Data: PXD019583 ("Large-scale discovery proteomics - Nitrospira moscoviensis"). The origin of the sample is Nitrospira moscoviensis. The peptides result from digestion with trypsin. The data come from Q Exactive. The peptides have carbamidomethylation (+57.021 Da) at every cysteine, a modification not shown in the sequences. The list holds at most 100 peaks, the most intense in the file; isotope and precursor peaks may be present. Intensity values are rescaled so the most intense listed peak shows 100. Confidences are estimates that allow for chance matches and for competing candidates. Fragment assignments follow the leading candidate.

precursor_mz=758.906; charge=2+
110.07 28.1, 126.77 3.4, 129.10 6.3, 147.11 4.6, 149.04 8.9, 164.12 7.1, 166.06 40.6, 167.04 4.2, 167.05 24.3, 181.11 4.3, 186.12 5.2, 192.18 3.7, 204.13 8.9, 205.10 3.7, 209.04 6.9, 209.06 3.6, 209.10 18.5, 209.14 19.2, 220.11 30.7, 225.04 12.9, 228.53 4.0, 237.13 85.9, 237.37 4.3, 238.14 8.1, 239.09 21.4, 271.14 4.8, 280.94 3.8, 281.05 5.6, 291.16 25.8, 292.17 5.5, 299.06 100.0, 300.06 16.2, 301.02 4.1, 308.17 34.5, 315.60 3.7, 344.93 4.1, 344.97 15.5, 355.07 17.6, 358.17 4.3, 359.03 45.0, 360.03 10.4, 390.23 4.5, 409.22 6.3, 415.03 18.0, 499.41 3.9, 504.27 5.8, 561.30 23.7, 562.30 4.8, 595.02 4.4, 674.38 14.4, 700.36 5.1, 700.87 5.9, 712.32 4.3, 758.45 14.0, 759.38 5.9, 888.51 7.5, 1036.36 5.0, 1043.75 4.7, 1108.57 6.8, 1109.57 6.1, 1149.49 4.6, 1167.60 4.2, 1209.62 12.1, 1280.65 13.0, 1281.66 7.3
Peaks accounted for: 147.11: y1+ +K, 204.13: y2+ +G, 291.16: y3+ +S, 390.23: y4+ +V, 504.27: y5+ +N, 561.30: y6+ +G, 674.38: y7+ +I, 888.51: y9+ +TI, 237.13: b2+ +VH, 308.17: b3+ +A, 409.22: b4+ +T, 129.10: y1-H2O+, 186.12: y2-H2O+, 700.36: y14-H2O++, 700.87: y14-NH3++, 1209.62: b12-NH3+, 209.14: a2+, 271.14: int(GNV), 110.07: Imm-H, 238.14: b2+ isotope, 292.17: y3+ isotope
Peptide: VHATGYTIIGNVSGK
Assignment confidence: very high, 99%
Modifications: none
Formula: C67H109N19O21
Calculated monoisotopic mass: 1515.8045 Da
Explained intensity: 37%
Bond coverage: 11 of 14
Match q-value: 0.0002
Taxon: Nitrospira moscoviensis
Order taken from the database: V1-H2, G5-Y6, T7-I8